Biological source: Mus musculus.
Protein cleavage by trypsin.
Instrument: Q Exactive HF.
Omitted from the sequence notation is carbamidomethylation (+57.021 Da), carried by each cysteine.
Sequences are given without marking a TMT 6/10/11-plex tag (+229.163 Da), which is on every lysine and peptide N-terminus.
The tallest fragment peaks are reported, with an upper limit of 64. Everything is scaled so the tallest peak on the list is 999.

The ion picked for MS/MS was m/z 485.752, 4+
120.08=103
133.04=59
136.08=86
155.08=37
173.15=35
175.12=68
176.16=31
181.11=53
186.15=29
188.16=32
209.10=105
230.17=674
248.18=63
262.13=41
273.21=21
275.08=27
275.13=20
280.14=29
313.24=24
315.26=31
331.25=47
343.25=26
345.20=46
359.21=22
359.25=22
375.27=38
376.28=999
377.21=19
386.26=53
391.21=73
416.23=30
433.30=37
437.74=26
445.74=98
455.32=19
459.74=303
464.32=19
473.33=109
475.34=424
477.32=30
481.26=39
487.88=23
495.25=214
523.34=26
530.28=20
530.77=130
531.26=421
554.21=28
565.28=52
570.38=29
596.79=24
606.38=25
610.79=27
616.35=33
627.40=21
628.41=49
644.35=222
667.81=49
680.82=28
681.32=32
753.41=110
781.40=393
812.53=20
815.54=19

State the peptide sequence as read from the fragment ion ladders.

The neutral mass of the precursor (m/z 485.752, 4+) is 1938.979 Da.

For the y series, read from the C-terminus and start from water plus a proton (19.018):
y1 376.28: +357.26 = K(+229.16)
y2 475.34: +99.06 = V
y3 606.38: +131.04 = M
The whole peptide (MH+) lies 1333.61 above the last y ion, matching a gap of unknown composition

b-ion ladder, read starting at the N-terminus, from a single proton (1.007):
b1 345.20: +344.19 = D with the terminal +229.16
b2 416.23: +71.03 = A
b3 531.26: +115.03 = D
b4 644.35: +113.09 = L/I
b5 781.40: +137.05 = H

From b 781.40, y 606.38 and the neutral mass: 553.21 = a gap of unknown composition

Result: DADLH[553.21]MVK, incomplete where a mass is shown. Read L as L or I.

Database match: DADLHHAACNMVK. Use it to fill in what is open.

553.21: HAAC[Carbamidomethyl]N, 553.207 by calculation
Whole peptide: calculated 1938.981 Da, measured 1938.979.

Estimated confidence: confident
Identified fragments: imm(C(cam)) = 133.04 | HA-CO internal = 181.11 | HA internal = 209.10 | whole tag = 230.17 | CN internal = 275.08 | HH internal = 275.13 | HAA internal = 280.14 | b1 = 345.20 | y1-NH3 = 359.25 | y1 = 376.28 | b5++ = 391.21 | b2 = 416.23 | b6++ = 459.74 | y2 = 475.34 | b7++ = 495.25 | b8++ = 530.77 | b3 = 531.26 | y3 = 606.38 | b9++ = 610.79 | a4 = 616.35 | b4 = 644.35 | b10++ = 667.81 | a5 = 753.41 | b5 = 781.40